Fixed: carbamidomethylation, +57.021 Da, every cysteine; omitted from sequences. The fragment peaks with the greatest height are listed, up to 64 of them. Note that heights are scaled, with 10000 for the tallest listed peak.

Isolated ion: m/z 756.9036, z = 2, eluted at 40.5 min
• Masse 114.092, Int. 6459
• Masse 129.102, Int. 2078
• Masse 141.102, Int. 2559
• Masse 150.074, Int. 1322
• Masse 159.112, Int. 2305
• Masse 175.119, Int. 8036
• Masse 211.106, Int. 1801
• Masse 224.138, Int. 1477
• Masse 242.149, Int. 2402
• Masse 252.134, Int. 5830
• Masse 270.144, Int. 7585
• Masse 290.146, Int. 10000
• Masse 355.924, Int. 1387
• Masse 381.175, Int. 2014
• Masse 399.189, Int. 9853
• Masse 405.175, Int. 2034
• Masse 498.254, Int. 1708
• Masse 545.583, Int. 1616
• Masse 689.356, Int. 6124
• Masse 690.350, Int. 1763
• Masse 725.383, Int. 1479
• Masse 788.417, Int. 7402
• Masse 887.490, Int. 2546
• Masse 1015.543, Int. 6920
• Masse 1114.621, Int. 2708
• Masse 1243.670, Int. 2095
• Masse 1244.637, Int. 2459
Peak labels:
| m/z | ion |
|---|---|
| 175.119 | y(1) +R |
| 290.146 | y(2) +D |
| 405.175 | y(3) +D |
| 689.356 | y(6) +GVK |
| 788.417 | y(7) +V |
| 887.490 | y(8) +V |
| 1015.543 | y(9) +Q |
| 1114.621 | y(10) +V |
| 1243.670 | y(11) +E |
| 270.144 | b(2) +(ac)-VQ |
| 399.189 | b(3) +E |
| 498.254 | b(4) +V |
| 725.383 | b(6) +QV |
| 252.134 | b(2)-H2O |
| 381.175 | b(3)-H2O |
| 114.092 | a(1) |
| 242.149 | a(2) |
Leading candidate: (ac)-VQEVQVVGVKDDR, 85%
Mods: acetylation on the N-terminus | Monoisotopic mass: 1511.7944 Da | Explained intensity: 82% | Backbone bonds with an ion: 9 of 12 | Protein: Medium-chain acyl-CoA ligase ACSF2, mitochondrial (ACSF2, Q96CM8) | Position in protein: 535-547 | Measured neutral mass: 1511.793 Da | Order not fixed by the main ion series: V1-Q2, G8-K10

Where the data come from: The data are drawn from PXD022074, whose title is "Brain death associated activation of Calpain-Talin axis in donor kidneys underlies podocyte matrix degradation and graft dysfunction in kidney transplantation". The sample is from Homo sapiens. The study asks whether proteolytic degradation of podocyte cytoskeletal proteins in kidneys donated after brain death relates to post-transplant graft dysfunction. Pooled donor kidney biopsies from suboptimal and good outcome groups were separated by SDS-PAGE, and gel lanes were cut into slices for protein topography and migration analysis (PROTOMAP). Each pool was run in two aliquot lanes. Experimental condition: run type: fraction series; material: kidney cortex biopsy, pooled; fraction: gel slice 12. The digestion used trypsin. Acquisition instrument: Q Exactive HF.